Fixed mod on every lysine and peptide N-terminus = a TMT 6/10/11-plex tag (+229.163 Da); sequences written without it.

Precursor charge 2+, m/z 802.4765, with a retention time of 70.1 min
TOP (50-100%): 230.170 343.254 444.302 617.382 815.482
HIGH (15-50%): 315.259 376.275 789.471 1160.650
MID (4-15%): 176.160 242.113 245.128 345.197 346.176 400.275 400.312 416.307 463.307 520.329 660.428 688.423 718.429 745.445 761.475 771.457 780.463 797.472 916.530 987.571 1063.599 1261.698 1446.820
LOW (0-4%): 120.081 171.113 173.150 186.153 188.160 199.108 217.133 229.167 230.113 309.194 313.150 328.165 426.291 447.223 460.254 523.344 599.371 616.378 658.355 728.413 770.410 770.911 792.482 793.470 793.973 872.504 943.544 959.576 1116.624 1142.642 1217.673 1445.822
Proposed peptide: ITPFTPTPGSK
Estimated confidence: 0.99
Elemental formula: C69[13C]8H124N14[15N]2O20
Theoretical neutral mass: 1602.9387 Da
Error: -0.2 ppm
Backbone bonds with an ion: 10 of 10
Residues the ladder does not order: none
Fragment ions:
  120.081 imm(F)
  171.113 int. TP-CO
  199.108 int. TP
  217.133 int. PF-CO
  230.170 cleaved tag
  242.113 int. PGS
  245.128 int. PF
  315.259 a1
  328.165 int. TPF-H2O
  343.254 b1
  346.176 int. TPF
  376.275 y1
  416.307 a2
  426.291 b2-H2O
  444.302 b2
  447.223 int. TPFT
  463.307 y2
  520.329 y3
  523.344 b3-H2O
  599.371 y4-H2O
  617.382 y4
  660.428 a4
  688.423 b4
  718.429 y5
  761.475 a5
  771.457 b5-H2O
  789.471 b5
  793.470 parent-H2O++
  793.973 parent-H2O++ 13C
  797.472 y6-H2O
  815.482 y6
  916.530 y7
  959.576 a7
  987.571 b7
  1063.599 y8
  1142.642 y9-H2O
  1160.650 y9
  1261.698 y10

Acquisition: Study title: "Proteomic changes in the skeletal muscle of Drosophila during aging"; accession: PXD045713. organism=Drosophila melanogaster. Recorded for this sample: run type: fraction series; strain: w1118; material: thorax (skeletal muscle), male; mixed conditions: age 1 week and 8 weeks; fraction: 10. The proteins had been digested by trypsin. Fragmentation by HCD; spectra measured on Orbitrap Fusion.